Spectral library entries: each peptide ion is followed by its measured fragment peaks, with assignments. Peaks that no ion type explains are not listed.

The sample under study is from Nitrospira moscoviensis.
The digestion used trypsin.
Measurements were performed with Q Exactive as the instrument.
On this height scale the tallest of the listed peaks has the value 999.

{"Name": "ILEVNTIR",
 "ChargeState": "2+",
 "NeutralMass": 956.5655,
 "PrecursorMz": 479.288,
 "MZ": [72.081, 74.060, 84.045, 86.096, 87.056, 102.055, 112.087, 158.092, 175.118, 197.128, 199.179, 215.138, 227.174, 243.133, 271.175, 288.202, 503.289, 602.362, 713.383, 731.401, 844.489],
 "abundance": [94, 24, 41, 999, 20, 16, 16, 25, 164, 16, 323, 41, 102, 35, 21, 27, 48, 136, 20, 257, 86],
 "ion": ["imm(V)", "imm(T)", "imm(E-H2O)", "imm(L/I)", "imm(N)", "imm(E)", "imm(R-NH3)", "y1-NH3", "y1", "int. TI-H2O", "a2", "int. TI", "b2", "int. LE", "y2-NH3", "y2", "y4", "y5", "y6-H2O", "y6", "y7"]}
P(correct): 99%

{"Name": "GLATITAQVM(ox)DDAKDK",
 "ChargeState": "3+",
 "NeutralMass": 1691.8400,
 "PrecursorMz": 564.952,
 "MZ": [129.102, 130.085, 143.117, 147.112, 171.112, 242.148, 262.139, 301.149, 325.185, 387.220, 390.233, 461.269, 524.242, 524.734, 568.762, 587.285, 619.291, 691.321, 774.359, 838.357, 937.423, 1048.462, 1072.521, 1136.508, 1173.566],
 "abundance": [305, 84, 999, 71, 461, 38, 71, 45, 58, 43, 51, 78, 49, 62, 56, 41, 65, 58, 98, 102, 116, 39, 65, 67, 46],
 "ion": ["y1-H2O", "y1-NH3", "a2", "y1", "b2", "b3", "y2", "int. TAQ", "b4-H2O", "int. ATIT", "y3", "y4", "y9-H2O++", "y9-NH3++", "y10++", "y11-CH4SO++", "y11++", "y6", "y7-CH4SO", "y7", "y8", "y9-NH3", "y10-CH4SO", "y10", "y11-CH4SO"]}
P(correct): 99%

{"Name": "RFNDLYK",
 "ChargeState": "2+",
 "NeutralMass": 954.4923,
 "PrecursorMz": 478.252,
 "MZ": [84.081, 86.097, 87.055, 88.039, 101.108, 112.087, 120.080, 129.102, 130.086, 136.075, 147.112, 292.163, 304.179, 310.175, 418.215, 423.258, 516.215, 533.244, 646.328],
 "abundance": [655, 938, 26, 58, 32, 88, 115, 756, 490, 992, 637, 58, 33, 162, 66, 54, 115, 999, 334],
 "ion": ["imm(K-NH3)", "imm(L/I)", "imm(N)", "imm(D)", "imm(K)", "imm(R-NH3)", "imm(F)", "y1-H2O", "y1-NH3", "imm(Y)", "y1", "y2-H2O", "b2", "y2", "b3", "y3", "b4-NH3", "b4", "b5"]}
P(correct): 95%